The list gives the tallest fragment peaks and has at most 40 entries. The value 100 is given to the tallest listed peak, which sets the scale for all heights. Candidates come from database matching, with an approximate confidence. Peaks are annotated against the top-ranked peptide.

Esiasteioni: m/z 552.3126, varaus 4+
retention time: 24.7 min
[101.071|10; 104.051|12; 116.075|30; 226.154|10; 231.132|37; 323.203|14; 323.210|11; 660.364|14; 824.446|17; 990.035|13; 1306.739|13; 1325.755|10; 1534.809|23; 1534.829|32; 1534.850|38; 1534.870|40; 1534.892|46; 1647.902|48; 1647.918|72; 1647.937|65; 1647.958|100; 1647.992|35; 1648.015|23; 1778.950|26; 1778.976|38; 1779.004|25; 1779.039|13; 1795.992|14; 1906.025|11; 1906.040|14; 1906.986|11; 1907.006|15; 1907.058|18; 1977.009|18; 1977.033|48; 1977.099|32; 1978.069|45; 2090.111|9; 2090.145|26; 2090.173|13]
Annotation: 116.08 y1 +P; 323.21 b3 +PPK; 1534.85 b14; 1647.94 b15 +L; 824.45 b15^2; 1778.98 b16 +M; 1907.06 b17 +Q; 1978.07 b18 +A; 1306.74 b12-H2O; 323.20 int. PKP; 101.07 Imm-Q; 104.05 Imm-M
Peptide call: PPKPVSKMRMATPLLMQALP (fairly high, 90%)
Modified residues: none | Calculated mass: 2205.2200 Da | Error: +0.6 ppm | Explained intensity: 29% | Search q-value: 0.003 | Protein: HLA class II histocompatibility antigen gamma chain (CD74, P04233) | Species: Homo sapiens | Stretches of unproven order: P1-K3, P4-L14

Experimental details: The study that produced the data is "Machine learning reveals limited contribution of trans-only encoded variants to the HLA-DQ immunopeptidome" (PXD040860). Sampled organism(s): Homo sapiens. Was there a digestion step? No, the peptides were measured without protease treatment. Source instrument: TripleTOF 5600.